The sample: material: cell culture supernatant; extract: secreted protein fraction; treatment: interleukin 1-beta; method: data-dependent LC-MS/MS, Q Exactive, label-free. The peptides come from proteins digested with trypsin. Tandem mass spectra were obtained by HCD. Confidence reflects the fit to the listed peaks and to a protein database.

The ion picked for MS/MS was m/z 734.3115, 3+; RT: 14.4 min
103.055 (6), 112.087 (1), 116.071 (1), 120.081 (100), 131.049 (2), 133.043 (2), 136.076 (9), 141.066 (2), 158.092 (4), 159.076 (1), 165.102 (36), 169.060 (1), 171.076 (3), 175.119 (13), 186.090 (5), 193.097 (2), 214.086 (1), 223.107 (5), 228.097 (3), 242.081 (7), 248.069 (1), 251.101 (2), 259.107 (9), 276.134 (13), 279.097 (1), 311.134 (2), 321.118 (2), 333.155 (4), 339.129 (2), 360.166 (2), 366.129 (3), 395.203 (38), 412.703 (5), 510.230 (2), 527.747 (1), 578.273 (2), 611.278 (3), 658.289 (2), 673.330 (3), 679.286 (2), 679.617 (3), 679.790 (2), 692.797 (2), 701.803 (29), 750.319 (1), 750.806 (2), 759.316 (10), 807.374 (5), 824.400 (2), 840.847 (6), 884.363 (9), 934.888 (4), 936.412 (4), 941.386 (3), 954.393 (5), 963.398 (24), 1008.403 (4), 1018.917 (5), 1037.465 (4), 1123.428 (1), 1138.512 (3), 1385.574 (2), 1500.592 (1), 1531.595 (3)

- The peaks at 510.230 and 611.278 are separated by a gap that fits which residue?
  Between the peaks lies a gap of 101.048, matching threonine (T), for which the residue mass is 101.048.

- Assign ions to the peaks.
  imm F: 120.081
y3: 395.203
y12^2: 701.803
y17^2: 963.398
y1: 175.119
b2: 276.134
y13^2: 759.316
imm Y: 136.076
b2-NH3: 259.107
y15^2: 884.363
y14^2: 840.847
y17-H2O^2: 954.393
y7-NH3: 807.374
y7^2: 412.703
int SY-CO: 223.107
y18-NH3^2: 1018.917
y8-NH3: 936.412
y16^2: 934.888
b3: 333.155
y1-NH3: 158.092
y9-NH3: 1037.465
y5: 611.278
y10-NH3: 1138.512
int SYD: 366.129
y11^2: 658.289
int SY: 251.101
y12-H2O^2: 692.797
y7: 824.400
y10^2: 578.273
y4: 510.230
int GT-H2O: 141.066
y13-NH3^2: 750.806
y12-NH3: 1385.574
imm C(cam): 133.043
int YD: 279.097
int GT: 159.076
y13-H2O^2: 750.319
imm R-NH3: 112.087
int SC[Carbamidomethyl]: 248.069
y9^2: 527.747
y13-NH3: 1500.592

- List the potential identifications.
  1. FQGTSYDSC[Carbamidomethyl]TTEGRTDGYR (99%)

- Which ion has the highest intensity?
  m/z 120.081 is imm F: the immonium ion of phenylalanine.

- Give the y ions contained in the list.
  y1, y3, y4, y5, y7, y9, y10, y11, y12, y13, y14, y15, y16 and y17.

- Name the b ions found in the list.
  b2 and b3.